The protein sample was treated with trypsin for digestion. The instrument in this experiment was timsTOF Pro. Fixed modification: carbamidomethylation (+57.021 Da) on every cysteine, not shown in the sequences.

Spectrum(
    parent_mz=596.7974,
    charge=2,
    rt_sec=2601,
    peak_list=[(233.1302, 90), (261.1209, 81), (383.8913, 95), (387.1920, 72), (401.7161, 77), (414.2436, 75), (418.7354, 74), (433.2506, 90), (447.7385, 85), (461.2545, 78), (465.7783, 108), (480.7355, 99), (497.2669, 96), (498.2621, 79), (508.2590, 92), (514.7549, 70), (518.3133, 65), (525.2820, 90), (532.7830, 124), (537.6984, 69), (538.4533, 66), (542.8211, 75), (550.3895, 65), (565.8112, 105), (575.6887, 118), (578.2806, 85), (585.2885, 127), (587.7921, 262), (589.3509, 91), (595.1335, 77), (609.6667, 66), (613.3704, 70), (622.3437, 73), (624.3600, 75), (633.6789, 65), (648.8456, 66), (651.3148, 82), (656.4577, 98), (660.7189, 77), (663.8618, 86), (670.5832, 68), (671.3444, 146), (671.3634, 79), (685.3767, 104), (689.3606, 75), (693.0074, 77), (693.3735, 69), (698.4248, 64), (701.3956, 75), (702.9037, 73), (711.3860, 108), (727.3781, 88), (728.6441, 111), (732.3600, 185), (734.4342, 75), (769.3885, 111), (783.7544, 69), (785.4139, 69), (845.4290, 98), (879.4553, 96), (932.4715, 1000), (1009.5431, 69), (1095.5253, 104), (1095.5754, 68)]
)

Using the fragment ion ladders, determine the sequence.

In neutral form, the 2+ precursor at m/z 596.7974 has a mass of 1191.580 Da.

Take water plus a proton (19.018) as the start and read the y series from the C-terminus:
y? 498.2621: +479.2443 = unidentified residues
y? 585.2885: +87.0264 = S
y? 732.3600: +147.0715 = F
y? 845.4290: +113.0690 = L/I
y? 932.4715: +87.0425 = S
y? 1095.5253: +163.0538 = Y
From the last y ion to the intact peptide (MH+): 97.06 = P

From these steps alone: PYSLFS<gap 479.2443>. L = Leu or Ile.

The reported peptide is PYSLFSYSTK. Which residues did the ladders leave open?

479.2443 = YSTK (calculated 479.238)
Total: 1191.581 Da calculated, 1191.580 Da from the precursor.

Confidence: confident
Identified fragments: 498.2621 = y4+, 585.2885 = y5+, 732.3600 = y6+, 845.4290 = y7+, 932.4715 = y8+, 1095.5253 = y9+, 261.1209 = b2+, 233.1302 = a2+, 587.7921 = parent-H2O++